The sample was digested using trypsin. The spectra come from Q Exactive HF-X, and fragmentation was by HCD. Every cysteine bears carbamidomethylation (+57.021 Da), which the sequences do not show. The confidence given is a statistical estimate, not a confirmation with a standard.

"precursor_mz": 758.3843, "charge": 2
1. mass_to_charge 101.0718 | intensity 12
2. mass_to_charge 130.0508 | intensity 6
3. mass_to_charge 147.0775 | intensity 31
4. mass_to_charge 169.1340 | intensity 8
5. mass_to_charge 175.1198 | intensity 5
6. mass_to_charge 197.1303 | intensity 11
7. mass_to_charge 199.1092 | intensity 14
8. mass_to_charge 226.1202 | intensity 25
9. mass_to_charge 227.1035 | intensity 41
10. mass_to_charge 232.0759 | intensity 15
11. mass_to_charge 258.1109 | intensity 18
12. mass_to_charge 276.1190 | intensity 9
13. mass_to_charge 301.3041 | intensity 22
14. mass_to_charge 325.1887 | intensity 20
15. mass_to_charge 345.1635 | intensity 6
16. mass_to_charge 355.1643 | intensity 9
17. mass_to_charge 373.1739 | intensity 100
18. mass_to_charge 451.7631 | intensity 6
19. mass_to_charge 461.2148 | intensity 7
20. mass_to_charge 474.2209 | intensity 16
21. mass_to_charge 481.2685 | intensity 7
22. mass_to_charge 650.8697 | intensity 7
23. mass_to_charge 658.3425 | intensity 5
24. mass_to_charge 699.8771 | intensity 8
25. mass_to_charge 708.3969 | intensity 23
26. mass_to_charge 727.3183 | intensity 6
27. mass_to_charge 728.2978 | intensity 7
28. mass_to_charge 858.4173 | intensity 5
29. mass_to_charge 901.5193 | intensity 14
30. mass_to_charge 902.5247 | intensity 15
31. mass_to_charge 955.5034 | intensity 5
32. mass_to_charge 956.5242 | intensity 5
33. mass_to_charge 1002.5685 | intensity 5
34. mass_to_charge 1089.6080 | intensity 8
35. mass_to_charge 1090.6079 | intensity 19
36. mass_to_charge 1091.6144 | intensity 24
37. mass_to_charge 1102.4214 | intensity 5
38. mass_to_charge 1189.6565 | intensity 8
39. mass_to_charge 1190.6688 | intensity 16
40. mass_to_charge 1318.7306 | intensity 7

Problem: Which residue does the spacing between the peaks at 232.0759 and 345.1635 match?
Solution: The residue matching the gap of 113.0876 is leucine or isoleucine (L/I), residue mass 113.0841.

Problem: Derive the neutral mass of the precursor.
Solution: Applying (m/z − 1.00728) × 2 yields 1514.754 Da.

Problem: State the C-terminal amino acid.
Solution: Residue: glutamine (Q).

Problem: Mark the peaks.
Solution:
147.0775,y1+ +Q
276.1190,y2+ +E
373.1739,y3+ +P
474.2209,y4+ +T
658.3425,y6+ +IA
232.0759,b2+ +AC
345.1635,b3+ +L
858.4173,b8+
130.0508,y1-NH3+
258.1109,y2-H2O+
355.1643,y3-H2O+
727.3183,b7-H2O+
199.1092,TP internal
227.1035,PE internal
101.0718,immonium Q

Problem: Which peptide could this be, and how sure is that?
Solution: ACLQNSAIIATPEQ (firm)

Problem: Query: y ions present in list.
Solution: y1, y2, y3, y4 and y6.

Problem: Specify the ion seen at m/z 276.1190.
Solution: The signal at m/z 276.1190 is annotated y2+: the last 2 residues (EQ), charge 1+.

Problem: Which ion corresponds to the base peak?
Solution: m/z 373.1739 corresponds to y3+, i.e. the last 3 residues (PEQ), charge 1+.

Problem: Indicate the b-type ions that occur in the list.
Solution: b2, b3 and b8.